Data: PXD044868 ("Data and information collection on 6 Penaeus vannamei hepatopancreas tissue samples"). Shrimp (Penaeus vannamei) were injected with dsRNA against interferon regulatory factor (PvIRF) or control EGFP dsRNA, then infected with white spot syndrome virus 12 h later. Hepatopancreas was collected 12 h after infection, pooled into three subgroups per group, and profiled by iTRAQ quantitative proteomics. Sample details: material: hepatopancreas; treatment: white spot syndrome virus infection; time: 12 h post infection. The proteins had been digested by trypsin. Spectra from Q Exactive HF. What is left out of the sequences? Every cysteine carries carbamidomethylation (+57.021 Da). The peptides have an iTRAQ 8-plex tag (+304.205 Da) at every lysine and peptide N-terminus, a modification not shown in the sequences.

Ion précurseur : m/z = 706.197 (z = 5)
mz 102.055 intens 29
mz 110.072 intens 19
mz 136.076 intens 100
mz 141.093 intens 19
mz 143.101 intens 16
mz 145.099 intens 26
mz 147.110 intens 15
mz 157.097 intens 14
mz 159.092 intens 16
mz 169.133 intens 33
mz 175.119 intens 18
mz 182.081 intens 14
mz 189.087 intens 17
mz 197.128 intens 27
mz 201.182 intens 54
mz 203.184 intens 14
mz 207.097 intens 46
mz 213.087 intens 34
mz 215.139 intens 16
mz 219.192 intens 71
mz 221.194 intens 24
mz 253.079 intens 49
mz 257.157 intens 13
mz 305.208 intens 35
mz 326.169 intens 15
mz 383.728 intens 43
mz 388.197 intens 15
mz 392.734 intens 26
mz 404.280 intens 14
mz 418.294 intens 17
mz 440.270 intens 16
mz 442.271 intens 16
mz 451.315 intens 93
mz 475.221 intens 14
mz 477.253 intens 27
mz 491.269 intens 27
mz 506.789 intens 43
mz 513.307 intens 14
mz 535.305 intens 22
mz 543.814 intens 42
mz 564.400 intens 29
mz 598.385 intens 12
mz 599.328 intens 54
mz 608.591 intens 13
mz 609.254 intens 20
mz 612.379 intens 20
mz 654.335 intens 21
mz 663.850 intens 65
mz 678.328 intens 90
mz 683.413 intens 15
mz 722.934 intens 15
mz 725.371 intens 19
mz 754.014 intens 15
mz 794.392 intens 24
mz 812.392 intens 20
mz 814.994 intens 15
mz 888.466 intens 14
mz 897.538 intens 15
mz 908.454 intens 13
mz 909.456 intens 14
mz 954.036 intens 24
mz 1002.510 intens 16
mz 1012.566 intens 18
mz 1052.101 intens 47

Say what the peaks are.
136.076	imm(Y)
451.315	y1
1052.101	y13(2+)
383.728	b5-18(2+)
506.789	y6(2+)
564.400	y2
102.055	imm(E)
392.734	b5(2+)
954.036	y11(2+)
612.379	b3
110.072	imm(H)
1012.566	y6
442.271	b1
440.270	b6-18(2+)
897.538	b6
326.169	internal EVP
814.994	y9(2+)
683.413	b4
722.934	y7(2+)
475.221	internal PVYD
513.307	b2
257.157	b2(2+)

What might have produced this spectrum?
HAVATINGQEVPVYDAIKDDAFLK, probability 98%

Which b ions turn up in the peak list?
b1, b2, b3, b4, b5 and b6.